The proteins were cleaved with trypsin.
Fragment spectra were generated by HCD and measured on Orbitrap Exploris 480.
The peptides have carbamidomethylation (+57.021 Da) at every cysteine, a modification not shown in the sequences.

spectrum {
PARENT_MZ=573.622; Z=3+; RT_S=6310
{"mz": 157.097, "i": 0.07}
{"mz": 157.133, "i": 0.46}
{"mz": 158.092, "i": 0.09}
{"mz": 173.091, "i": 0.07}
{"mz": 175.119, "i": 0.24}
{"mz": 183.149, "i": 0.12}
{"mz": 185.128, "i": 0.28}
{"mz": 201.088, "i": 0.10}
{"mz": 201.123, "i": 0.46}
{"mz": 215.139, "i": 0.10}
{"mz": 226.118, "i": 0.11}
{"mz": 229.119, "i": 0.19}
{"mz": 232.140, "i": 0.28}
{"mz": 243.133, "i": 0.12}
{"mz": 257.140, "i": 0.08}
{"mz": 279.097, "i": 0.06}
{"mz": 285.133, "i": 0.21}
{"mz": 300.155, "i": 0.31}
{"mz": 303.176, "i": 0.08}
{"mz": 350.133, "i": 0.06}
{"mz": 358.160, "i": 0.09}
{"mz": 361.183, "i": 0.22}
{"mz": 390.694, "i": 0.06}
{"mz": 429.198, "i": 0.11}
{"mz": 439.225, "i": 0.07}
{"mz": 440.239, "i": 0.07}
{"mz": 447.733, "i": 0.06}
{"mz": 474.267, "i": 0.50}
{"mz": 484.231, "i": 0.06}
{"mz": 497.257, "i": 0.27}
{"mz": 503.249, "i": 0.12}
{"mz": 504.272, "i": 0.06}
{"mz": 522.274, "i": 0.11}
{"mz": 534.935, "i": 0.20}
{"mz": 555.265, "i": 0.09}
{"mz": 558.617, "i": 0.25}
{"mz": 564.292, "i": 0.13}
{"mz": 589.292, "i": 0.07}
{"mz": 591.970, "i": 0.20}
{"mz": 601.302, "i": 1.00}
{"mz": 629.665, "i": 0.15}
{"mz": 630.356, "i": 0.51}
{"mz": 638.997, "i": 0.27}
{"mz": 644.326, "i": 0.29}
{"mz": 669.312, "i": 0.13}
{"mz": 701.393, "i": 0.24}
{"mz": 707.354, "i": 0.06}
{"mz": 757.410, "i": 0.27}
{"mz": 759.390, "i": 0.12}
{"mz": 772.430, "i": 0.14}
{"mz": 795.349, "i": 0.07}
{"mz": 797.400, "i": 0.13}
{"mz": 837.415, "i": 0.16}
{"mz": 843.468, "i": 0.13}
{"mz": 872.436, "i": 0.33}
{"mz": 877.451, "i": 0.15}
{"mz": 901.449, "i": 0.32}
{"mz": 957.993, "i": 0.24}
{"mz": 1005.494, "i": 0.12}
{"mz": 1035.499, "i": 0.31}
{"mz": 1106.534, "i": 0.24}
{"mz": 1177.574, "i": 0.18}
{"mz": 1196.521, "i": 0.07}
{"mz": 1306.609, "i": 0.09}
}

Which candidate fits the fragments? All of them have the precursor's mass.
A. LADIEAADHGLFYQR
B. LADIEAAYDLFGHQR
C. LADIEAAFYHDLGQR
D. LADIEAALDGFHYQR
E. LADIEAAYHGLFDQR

Choose B, LADIEAAYDLFGHQR. b and y ions matched: 9 for A, 14 for B, 9 for C, 9 for D and 10 for E.

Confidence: almost certain, 99%
Explained peaks:
157.133  a2
872.436  y7
300.155  b3
1035.499  y8
644.326  y5
185.128  b2
497.257  y4
757.410  y6
175.119  y1
1106.534  y9
1177.574  y10
429.198  int(ADIE)
158.092  y1-NH3
1306.609  y11
358.160  int(DIE)
303.176  y2
589.292  y10(2+)
440.239  y3
350.133  int(AYD)